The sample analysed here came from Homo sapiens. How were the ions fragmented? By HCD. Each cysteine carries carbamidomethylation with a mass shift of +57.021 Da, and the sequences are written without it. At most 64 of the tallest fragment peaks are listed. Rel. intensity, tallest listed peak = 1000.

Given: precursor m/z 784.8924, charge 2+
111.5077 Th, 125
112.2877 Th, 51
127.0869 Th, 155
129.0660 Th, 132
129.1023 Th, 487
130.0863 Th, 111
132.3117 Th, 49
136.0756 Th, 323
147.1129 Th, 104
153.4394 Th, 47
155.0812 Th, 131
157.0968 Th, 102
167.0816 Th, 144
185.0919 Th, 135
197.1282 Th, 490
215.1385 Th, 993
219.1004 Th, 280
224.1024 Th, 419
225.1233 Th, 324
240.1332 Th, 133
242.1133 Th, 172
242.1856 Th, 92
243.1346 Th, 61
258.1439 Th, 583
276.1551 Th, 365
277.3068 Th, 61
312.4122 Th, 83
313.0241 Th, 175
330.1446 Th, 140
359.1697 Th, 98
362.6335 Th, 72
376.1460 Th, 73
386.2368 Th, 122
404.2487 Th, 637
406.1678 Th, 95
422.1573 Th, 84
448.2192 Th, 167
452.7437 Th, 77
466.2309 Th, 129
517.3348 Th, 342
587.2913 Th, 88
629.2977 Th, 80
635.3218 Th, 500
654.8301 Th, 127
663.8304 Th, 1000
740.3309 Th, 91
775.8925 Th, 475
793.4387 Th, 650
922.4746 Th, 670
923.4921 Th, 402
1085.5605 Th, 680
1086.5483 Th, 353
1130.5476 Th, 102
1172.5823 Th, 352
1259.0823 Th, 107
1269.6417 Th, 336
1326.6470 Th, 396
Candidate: EIGPSYEEFLKEK 99%
Mods: none; Monoisotopic mass: 1567.7770 Da; Intensity explained: 77%; Backbone bonds with an ion: 10 of 12; From protein: Centrosomal AT-AC splicing factor (CENATAC, Q86UT8); Taxon: Homo sapiens; Precursor neutral mass: 1567.770 Da; Stretches of unproven order: E1-I2, E8-F9
Ions assigned:
| m/z | ion |
|---|---|
| 127.09 | internal GP-28 |
| 129.10 | y1-18 |
| 130.09 | y1-17 |
| 136.08 | immonium Y |
| 147.11 | y1 |
| 155.08 | internal GP |
| 157.10 | internal PS-28 |
| 167.08 | internal PS-18 |
| 185.09 | internal PS |
| 215.14 | a2 |
| 224.10 | internal GPS-18 |
| 225.12 | b2-18 |
| 242.11 | internal GPS |
| 242.19 | internal LK |
| 243.13 | b2 |
| 258.14 | y2-18 |
| 276.16 | y2 |
| 386.24 | y3-18 |
| 404.25 | y3 |
| 422.16 | internal YEE |
| 452.74 | y7-18^2 |
| 466.23 | b5-18 |
| 517.33 | y4 |
| 629.30 | b6-18 |
| 635.32 | y10^2 |
| 654.83 | y11-18^2 |
| 663.83 | y11^2 |
| 775.89 | parent-18^2 |
| 793.44 | y6 |
| 922.47 | y7 |
| 1085.56 | y8 |
| 1172.58 | y9 |
| 1269.64 | y10 |
| 1326.65 | y11 |